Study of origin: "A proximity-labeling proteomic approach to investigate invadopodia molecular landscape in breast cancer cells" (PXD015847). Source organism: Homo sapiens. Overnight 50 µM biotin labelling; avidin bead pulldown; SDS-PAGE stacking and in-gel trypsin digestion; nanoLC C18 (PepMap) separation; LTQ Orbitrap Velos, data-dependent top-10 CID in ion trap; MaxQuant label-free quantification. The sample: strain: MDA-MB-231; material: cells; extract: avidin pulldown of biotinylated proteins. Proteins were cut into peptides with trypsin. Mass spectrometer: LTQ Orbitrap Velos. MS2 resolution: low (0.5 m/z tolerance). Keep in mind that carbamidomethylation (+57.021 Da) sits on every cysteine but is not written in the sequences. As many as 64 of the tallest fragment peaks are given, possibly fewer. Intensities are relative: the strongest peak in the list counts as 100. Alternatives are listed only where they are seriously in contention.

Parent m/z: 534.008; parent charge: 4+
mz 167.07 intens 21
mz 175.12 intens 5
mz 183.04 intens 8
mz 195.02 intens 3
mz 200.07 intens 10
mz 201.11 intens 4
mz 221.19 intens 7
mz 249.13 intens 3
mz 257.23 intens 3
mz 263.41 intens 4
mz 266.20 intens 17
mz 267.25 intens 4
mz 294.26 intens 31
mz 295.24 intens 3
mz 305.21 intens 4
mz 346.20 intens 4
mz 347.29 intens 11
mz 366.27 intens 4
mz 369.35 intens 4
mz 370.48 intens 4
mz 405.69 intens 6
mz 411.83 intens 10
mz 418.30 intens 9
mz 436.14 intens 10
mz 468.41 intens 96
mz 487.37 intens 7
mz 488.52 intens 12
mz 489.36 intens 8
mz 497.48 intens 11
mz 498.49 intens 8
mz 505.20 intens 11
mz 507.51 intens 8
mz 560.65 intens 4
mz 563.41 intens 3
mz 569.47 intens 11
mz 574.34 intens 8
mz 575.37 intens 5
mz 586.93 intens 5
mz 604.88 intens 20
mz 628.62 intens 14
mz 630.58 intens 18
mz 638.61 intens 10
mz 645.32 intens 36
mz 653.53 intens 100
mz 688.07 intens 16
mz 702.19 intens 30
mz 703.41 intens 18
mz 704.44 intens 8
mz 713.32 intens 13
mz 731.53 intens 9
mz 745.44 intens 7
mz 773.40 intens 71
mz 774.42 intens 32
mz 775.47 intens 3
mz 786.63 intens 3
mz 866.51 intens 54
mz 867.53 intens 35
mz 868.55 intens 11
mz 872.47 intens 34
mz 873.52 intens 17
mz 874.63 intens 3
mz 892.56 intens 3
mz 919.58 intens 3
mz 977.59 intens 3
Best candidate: (+42.01)-ASGDKETPPAEGEGHEAPIAK
Match confidence: 35%
Runners-up: something else (65%)
Marked peaks:
* 183.04 = b2-H2O
* 200.07 = y2-H2O
* 366.27 = b7^2+
* 411.83 = y8^2+
* 436.14 = y13^3+
* 468.41 = y14^3+
* 505.20 = y10^2+
* 569.47 = y11^2+ or b17^3+
* 604.88 = y12^2+
* 645.32 = y19^3+
* 653.53 = y13^2+
* 702.19 = y14^2+
* 713.32 = b7-H2O